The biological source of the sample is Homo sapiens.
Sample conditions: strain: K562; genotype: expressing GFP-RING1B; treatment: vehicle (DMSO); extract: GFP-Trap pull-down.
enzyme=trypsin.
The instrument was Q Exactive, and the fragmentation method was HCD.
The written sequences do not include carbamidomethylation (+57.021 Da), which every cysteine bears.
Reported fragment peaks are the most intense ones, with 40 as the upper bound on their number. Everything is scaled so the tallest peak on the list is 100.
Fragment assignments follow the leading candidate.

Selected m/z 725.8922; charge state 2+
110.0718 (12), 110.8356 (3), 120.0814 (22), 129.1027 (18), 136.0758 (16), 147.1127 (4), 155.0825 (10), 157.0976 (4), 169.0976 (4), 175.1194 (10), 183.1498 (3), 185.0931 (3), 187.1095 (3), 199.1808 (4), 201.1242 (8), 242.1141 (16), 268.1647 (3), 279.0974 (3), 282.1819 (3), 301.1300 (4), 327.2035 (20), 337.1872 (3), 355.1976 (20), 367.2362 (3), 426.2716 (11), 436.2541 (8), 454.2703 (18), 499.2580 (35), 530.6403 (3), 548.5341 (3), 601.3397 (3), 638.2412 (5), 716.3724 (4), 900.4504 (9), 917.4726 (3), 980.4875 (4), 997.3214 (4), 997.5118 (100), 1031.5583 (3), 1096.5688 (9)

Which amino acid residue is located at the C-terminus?
R, arginine.

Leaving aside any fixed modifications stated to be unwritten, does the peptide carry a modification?
Nope.

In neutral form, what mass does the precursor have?
From (m/z − 1.00728) × 2 we get 1449.770 Da.

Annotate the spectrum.
175.1194: y1 +R; 716.3724: y6; 900.4504: y8 +PS; 997.5118: y9 +P; 499.2580: y9^2; 1096.5688: y10 +V; 185.0931: b2 +SP; 242.1141: b3 +G; 355.1976: b4 +L; 454.2703: b5 +V; 980.4875: y9-NH3; 337.1872: b4-H2O; 436.2541: b5-H2O; 157.0976: a2; 327.2035: a4; 426.2716: a5; 155.0825: int PG; 169.0976: int AP; 268.1647: int PGL; 367.2362: int PGLV; 120.0814: imm. F

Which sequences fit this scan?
{"SPGLVPPSPEFAPR": "almost certain, 99%"}

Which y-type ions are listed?
y1, y6, y8, y9 and y10.

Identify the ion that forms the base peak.
The signal at m/z 997.5118 is annotated y9: the last 9 residues (PPSPEFAPR), charge 1+.